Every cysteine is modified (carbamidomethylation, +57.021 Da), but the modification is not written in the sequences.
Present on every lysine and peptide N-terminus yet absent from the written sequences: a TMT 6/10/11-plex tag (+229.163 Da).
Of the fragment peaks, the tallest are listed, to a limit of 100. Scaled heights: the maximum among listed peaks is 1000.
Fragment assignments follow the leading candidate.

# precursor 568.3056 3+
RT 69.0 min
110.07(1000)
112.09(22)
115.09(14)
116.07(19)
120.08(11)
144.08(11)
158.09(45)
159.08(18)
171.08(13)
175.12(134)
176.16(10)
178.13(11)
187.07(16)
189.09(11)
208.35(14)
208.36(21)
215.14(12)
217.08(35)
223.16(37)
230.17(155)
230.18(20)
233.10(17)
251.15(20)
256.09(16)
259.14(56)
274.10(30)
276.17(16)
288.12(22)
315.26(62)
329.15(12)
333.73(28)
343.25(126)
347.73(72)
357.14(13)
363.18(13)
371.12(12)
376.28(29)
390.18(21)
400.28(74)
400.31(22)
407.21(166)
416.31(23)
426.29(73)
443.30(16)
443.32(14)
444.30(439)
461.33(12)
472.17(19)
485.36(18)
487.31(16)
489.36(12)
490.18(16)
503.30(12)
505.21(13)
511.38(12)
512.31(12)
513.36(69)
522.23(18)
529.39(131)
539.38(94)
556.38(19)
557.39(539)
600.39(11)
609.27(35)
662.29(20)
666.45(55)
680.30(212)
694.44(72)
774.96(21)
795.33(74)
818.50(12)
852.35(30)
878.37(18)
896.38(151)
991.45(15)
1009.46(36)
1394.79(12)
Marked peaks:
- y1 +R, 175.12
- y2 +T, 276.17
- y3 +M, 407.21
- y4 +D, 522.23
- y5 +S, 609.27
- y6 +A, 680.30
- y7 +D, 795.33
- y8 +T, 896.38
- y9 +I, 1009.46
- b1 +I, 343.25
- b2 +T, 444.30
- b3 +L, 557.39
- b4 +H, 694.44
- b4(2+), 347.73
- b7(2+) +ITD, 512.31
- y1-NH3, 158.09
- y2-NH3, 259.14
- y3-NH3, 390.18
- y4-NH3, 505.21
- y6-H2O, 662.29
- y8-H2O, 878.37
- y9-H2O, 991.45
- b2-H2O, 426.29
- b3-H2O, 539.38
- b7-H2O(2+), 503.30
- a1, 315.26
- a2, 416.31
- a3, 529.39
- a4, 666.45
- internal AS, 159.08
- internal DA, 187.07
- internal TD-CO, 189.09
- internal TL, 215.14
- internal TD, 217.08
- internal LH-CO, 223.16
- internal MT, 233.10
- internal LH, 251.15
- internal DAS-H2O, 256.09
- internal DAS, 274.10
- internal TDA, 288.12
- immonium H, 110.07
- immonium R-NH3, 112.09
- intact tag, 230.17
First choice: ITLHITDASDMTR - high
Mods: only the fixed ones
Theoretical neutral mass: 1701.8923 Da
Precursor error: +1.6 ppm
Matched intensity: 86%
Bonds covered: 12 of 12
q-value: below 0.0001
From protein: Zinc finger protein ZPR1 (ZPR1, O75312)
Taxon: Homo sapiens
Observed mass: 1701.895 Da
Residues whose order the peaks leave open: none

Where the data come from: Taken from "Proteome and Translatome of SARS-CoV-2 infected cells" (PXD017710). This one is from Homo sapiens. The sample: run type: fraction series; material: cells; fraction: 7. Proteins were subjected to digestion with trypsin. Spectra were acquired by HCD fragmentation; the instrument was Q Exactive HF.